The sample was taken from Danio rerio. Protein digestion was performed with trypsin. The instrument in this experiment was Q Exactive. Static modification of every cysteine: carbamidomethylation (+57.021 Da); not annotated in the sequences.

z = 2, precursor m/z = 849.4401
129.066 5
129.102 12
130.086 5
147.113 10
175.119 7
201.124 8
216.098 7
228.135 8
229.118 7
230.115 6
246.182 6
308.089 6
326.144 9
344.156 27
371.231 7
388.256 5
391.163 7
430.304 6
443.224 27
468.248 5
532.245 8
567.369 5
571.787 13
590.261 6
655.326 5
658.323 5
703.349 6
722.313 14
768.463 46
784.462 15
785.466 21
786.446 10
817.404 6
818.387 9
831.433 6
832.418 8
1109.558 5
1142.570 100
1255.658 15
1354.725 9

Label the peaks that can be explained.
175.119	y1
216.098	b2
228.135	internal QV
230.115	internal TQ
326.144	b3-H2O
344.156	b3
443.224	b4
571.787	y9(2+)
655.326	y5
818.387	y6
1142.570	y9
1255.658	y10
1354.725	y11

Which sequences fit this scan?
NTQVIPQVYHQQSR - 0.99

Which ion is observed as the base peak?
At m/z 1142.570 the ion is y9, which denotes the last 9 residues (PQVYHQQSR), charge 1+.

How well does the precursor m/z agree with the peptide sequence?
Error in ppm: +0.7 (calculated m/z 849.4395).